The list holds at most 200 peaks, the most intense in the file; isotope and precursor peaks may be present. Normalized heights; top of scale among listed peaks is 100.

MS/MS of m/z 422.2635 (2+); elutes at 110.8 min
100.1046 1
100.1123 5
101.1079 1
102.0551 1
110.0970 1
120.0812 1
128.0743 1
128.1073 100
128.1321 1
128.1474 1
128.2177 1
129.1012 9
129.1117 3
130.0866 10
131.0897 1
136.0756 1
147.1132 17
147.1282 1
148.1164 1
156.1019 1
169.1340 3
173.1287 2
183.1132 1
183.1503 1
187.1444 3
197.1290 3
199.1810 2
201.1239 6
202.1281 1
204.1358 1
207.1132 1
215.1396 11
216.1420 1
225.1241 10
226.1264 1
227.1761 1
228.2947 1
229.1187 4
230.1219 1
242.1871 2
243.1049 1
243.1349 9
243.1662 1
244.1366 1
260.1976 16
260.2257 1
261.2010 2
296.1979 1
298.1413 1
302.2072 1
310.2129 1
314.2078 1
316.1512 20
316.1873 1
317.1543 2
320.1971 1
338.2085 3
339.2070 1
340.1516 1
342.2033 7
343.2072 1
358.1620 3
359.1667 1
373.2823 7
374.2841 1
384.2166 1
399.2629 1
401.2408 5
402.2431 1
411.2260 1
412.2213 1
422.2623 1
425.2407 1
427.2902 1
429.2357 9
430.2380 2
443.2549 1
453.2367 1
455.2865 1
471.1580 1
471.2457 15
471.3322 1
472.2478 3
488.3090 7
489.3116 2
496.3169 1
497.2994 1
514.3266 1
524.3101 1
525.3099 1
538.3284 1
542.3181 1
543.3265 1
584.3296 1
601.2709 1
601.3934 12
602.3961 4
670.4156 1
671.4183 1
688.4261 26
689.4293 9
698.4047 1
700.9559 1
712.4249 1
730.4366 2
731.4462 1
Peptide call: ELIDLIK
P(correct): 0.70
Next best: LELDLLK [0.20]
Peak labels, taking the likeliest candidate: immonium K at 101.1079 | a1 at 102.0551 | y1-18 at 129.1012 | y1-17 at 130.0866 | y1-17 isotope at 131.0897 | y1 at 147.1132 | y1 isotope at 148.1164 | a2 at 215.1396 | a2 isotope at 216.1420 | b2-18 at 225.1241 | b2-18 isotope at 226.1264 | y2-18 at 242.1871 | b2 at 243.1349 | b2 isotope at 244.1366 | y2 at 260.1976 | y2 isotope at 261.2010 | b3-18 at 338.2085 | int(LID) at 342.2033 | int(LID) isotope at 343.2072 | y3 at 373.2823 | y3 isotope at 374.2841 | parent^2 at 422.2623 | b4-18 at 453.2367 | int(LIDL) at 455.2865 | b4 at 471.2457 | b4 isotope at 472.2478 | y4 at 488.3090 | y4 isotope at 489.3116 | b5 at 584.3296 | y5 at 601.3934 | y5 isotope at 602.3961

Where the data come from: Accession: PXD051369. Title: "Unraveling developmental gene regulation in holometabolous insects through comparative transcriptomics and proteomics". Sample organism: Bombyx mori. Experimental condition: material: whole animal; time: pupa, day 3 post-pupation; stage: pupa. Enzyme: trypsin. Spectra were recorded on Orbitrap Exploris 480 using HCD fragmentation.